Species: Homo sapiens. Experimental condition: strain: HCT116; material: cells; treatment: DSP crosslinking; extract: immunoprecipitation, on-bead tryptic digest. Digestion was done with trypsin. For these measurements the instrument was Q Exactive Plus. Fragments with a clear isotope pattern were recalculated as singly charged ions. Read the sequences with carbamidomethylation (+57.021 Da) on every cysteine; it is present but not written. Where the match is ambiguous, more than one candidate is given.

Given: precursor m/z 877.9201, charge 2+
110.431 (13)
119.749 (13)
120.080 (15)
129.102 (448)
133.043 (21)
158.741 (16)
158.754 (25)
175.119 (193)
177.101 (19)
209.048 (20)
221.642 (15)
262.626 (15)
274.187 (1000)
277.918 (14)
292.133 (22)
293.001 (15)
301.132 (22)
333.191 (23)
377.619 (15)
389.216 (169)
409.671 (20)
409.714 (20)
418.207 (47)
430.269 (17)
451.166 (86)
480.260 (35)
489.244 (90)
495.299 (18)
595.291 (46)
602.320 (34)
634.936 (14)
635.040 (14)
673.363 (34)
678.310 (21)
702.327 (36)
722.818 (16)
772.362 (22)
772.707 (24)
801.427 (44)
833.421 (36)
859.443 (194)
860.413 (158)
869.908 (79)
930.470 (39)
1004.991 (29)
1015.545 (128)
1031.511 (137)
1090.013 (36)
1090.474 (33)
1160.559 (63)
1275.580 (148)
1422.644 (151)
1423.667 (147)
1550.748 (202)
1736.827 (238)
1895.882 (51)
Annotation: 120.080 -> Imm-F, 175.119 -> y1, 177.101 -> a2, 333.191 -> b3, 418.207 -> y3, 480.260 -> b4, 489.244 -> y4, 595.291 -> b5, 602.320 -> y5, 673.363 -> y6, 801.427 -> y7, 930.470 -> y8, 1031.511 -> y9, 1160.559 -> y10, 1275.580 -> y11, 1422.644 -> y12, 1550.748 -> y13
Call: GFKFDETEQALANER (high)
Matched intensity: 29% | Backbone bonds with an ion: 12 of 14 | Residues whose order the peaks leave open: G1-F2, N13-E14